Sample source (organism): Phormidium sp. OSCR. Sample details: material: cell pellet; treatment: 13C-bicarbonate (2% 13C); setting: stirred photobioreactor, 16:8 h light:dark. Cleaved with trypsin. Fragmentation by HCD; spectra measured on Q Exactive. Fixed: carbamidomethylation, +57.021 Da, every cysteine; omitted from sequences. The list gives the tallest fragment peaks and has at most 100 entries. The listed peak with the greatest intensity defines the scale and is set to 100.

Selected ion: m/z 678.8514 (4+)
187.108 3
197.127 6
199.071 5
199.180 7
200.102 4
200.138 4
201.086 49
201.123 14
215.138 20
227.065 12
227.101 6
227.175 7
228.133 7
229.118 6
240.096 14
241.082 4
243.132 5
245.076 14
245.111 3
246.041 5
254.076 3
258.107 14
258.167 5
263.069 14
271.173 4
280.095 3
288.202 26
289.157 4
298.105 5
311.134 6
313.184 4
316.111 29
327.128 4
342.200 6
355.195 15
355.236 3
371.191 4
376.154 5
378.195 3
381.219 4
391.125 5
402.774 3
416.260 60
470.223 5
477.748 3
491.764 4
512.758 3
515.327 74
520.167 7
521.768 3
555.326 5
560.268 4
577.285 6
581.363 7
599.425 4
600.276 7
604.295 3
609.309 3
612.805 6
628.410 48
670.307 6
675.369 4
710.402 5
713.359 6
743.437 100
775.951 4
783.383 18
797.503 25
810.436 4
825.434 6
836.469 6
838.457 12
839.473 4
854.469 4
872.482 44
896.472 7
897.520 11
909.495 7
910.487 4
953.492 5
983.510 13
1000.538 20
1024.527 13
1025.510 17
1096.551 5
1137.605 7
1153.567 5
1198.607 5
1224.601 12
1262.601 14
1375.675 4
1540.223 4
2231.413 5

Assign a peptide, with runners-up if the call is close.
{"AEDPEKILEQAIIDM(ox)QEDLVQLR": "confident"}

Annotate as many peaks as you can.
199.18 internal IL-CO, 200.10 internal QA, 200.14 internal VQ-CO, 201.09 b2, 201.12 internal ID-CO, 215.14 internal LE-CO, 227.07 internal ED-H2O, 227.10 internal PE, 227.18 internal IL, 228.13 internal VQ, 229.12 internal ID, 240.10 internal EQ-H2O, 243.13 internal LE, 245.08 internal ED, 258.11 internal EQ, 258.17 y4^2, 263.07 internal DM(ox), 271.17 y2-NH3, 288.20 y2, 298.11 b3-H2O, 313.18 internal QAI, 316.11 b3, 342.20 internal IID, 355.20 internal PEK, 371.19 internal LEQ, 376.15 internal IDM(ox), 391.13 internal DM(ox)Q, 416.26 y3, 470.22 internal DPEK, 491.76 y8-H2O^2, 515.33 y4, 520.17 internal DM(ox)QE, 577.29 b10^2, 581.36 internal PEKIL, 604.30 b11-NH3^2, 612.81 b11^2, 628.41 y5, 670.31 b6, 710.40 internal PEKILE, 743.44 y6, 783.38 b7, 854.47 y7-H2O, 872.48 y7, 896.47 b8, 983.51 y8-NH3, 1000.54 y8, 1025.51 b9, 1153.57 b10, 1198.61 y10-CH4SO, 1224.60 b11, 1262.60 y10, 1375.68 y11

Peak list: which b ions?
b2, b3, b6, b7, b8, b9, b10 and b11.

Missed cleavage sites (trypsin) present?
Missed after K6; count 1.